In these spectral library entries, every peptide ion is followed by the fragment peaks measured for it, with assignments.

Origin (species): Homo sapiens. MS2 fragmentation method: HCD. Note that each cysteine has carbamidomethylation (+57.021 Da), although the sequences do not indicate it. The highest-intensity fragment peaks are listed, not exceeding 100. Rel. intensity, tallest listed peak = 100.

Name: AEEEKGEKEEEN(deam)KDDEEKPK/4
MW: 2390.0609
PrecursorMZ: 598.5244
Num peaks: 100
169.061 13
173.092 83 a2
175.119 5
186.088 42
189.687 3
201.087 60 b2
226.155 5 y2-H2O
228.135 4
240.134 14 int EK-H2O
241.081 5 int EE-H2O
244.165 32 y2
258.144 7 int EK
259.091 5 int EE
287.134 8
330.129 5 b3
356.155 20
371.230 6
372.261 4 y3
373.689 4
411.708 7
430.703 5 y7(2+)
435.232 21
438.075 4
455.224 4
455.722 6
464.110 20
470.299 45
479.112 5
487.255 31
491.553 4
494.751 13 y8(2+)
501.305 13 y4
505.747 19
540.591 7
544.000 15
544.250 5
548.500 5 y18(4+)
548.753 4 y18(4+)+i
549.571 15 b14(3+)
551.263 6
552.764 7
571.381 8
576.260 22
576.510 13
576.763 26
580.269 13 b10(2+)
580.773 32
581.016 14
582.257 5
585.013 4
585.300 24
585.515 6
587.262 6 b5
587.920 13 b15(3+)
588.297 6
588.601 5
589.287 49
589.518 14
589.780 55
591.264 5
593.598 4
594.021 80 parent-H2O(4+)
594.272 100 parent-NH3(4+)
600.228 23
600.313 41
602.271 14 y15(3+)
608.278 6 y10-NH3(2+)
616.782 6 y10(2+)
630.342 13 y5
639.304 5
644.974 15 y16(3+)
645.300 15
672.291 5 y11-H2O(2+)
681.305 16 y11(2+)
682.319 5
687.988 22 y17(3+)
688.310 17
702.283 4 b12(2+)
709.316 6
719.318 22
719.666 5
724.996 58
730.997 76 y18(3+)
731.991 17
745.361 13 y6
745.811 7
746.325 14
754.989 13
768.012 16
774.014 31 y19(3+)
822.415 38
823.407 19
860.393 13 y7
902.902 5 y15(2+)
909.438 15
966.936 5 y16(2+)
974.431 5
974.900 5
1010.479 21
1049.481 5
Confidence in the match: very high

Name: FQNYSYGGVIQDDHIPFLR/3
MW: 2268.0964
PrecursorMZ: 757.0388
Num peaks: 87
110.071 3 Imm-H
120.081 100 Imm-F
129.102 6
130.065 3
136.075 17 Imm-Y
159.092 2
165.102 38
175.119 10 y1
186.091 2
186.124 3
214.118 6 int GGV
223.107 4 int YS-CO
226.082 3
233.092 3 int YS-H2O
242.081 6
243.107 3 int QN
245.129 2 int PF
248.140 2 a2
250.118 10 int NY-CO
251.102 2 int YS
253.093 1 int DH
259.107 15 b2-NH3
261.086 2
276.134 35 b2
278.113 11 int NY
288.203 1 y2
327.202 2 int GGVI
347.134 8 int NYS-H2O
349.187 4
365.145 4 int NYS
373.150 4 b3-NH3
377.183 3 int YGGV
390.176 10 b3
406.171 2 int QNY
435.272 2 y3
436.220 2
446.204 3
458.170 2
464.215 3
508.220 2
515.300 2 y4-NH3
525.247 2 a4
532.323 61 y4
553.240 2 b4
559.287 2
561.788 1 y9-H2O(2+)
562.287 3
570.796 2 y9(2+)
609.260 3
627.337 5 y10(2+)
645.407 8 y5
676.873 2 y11(2+)
702.016 2
705.381 3 y12(2+)
705.880 3 y12(2+)+i
722.349 2
733.889 12 y13(2+)
782.465 12 y6
815.419 9 y14(2+)
822.377 2
858.936 9 y15(2+)
897.489 6 y7
935.463 3
940.465 3 y16(2+)
940.981 2
985.432 2
988.988 2
997.492 5 y17(2+)
1012.518 9 y8
1053.522 2
1072.475 2
1098.529 2
1122.568 2 y9-H2O
1123.564 2
1140.578 15 y9
1185.558 3
1211.659 2
1253.663 14 y10
1349.604 2
1352.748 2
1409.757 3 y12
1462.683 2
1463.660 2
1466.775 8 y13
1467.761 5
1629.854 3
1716.868 2 y15
Confidence in the match: very high